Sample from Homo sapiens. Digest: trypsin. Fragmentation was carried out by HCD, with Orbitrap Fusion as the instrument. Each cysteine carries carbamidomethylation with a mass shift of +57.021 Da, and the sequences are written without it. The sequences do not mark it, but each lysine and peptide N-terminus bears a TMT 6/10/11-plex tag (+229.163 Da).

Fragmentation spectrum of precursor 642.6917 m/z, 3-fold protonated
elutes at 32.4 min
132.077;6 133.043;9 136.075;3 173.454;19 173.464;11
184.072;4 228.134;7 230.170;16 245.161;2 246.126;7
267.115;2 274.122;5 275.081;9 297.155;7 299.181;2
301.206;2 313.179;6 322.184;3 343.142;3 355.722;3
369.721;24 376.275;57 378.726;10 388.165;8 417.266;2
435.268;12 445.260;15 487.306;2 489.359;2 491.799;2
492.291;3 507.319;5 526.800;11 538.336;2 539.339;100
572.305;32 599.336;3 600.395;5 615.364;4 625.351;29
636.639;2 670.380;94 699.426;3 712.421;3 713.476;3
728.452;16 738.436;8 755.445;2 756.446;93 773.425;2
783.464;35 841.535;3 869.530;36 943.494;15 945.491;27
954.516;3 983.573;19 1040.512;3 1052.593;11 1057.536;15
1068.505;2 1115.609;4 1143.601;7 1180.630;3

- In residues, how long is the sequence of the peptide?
  13 residues long.

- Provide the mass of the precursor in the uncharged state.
  Neutral mass = 3 × (m/z − 1.00728) = 1925.053 Da.

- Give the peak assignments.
  539.339 y2, 670.380 y3, 756.446 b6, 376.275 y1, 869.530 b7, 783.464 y4, 625.351 b5-H2O, 983.573 b8, 230.170 whole tag, 728.452 a6, 943.494 y5, 1057.536 y6, 445.260 b3, 275.081 internal NC, 133.043 immonium C(cam), 738.436 b6-H2O, 388.165 internal LNC, 228.134 internal LN, 1143.601 b9, 246.126 internal CL-CO, 274.122 internal CL, 1115.609 a9, 841.535 a7, 1040.512 y6-NH3, 136.075 immonium Y, 301.206 b1, 417.266 a3

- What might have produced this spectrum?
  AGSPTLLNCLMYK (99%)
Looks chimeric with: GTVLLADNVICPGAPDFLAHVR, charge 4, m/z 641.85; its peaks: 487.306 b3, 600.395 b4, 713.476 b5, 954.516 y8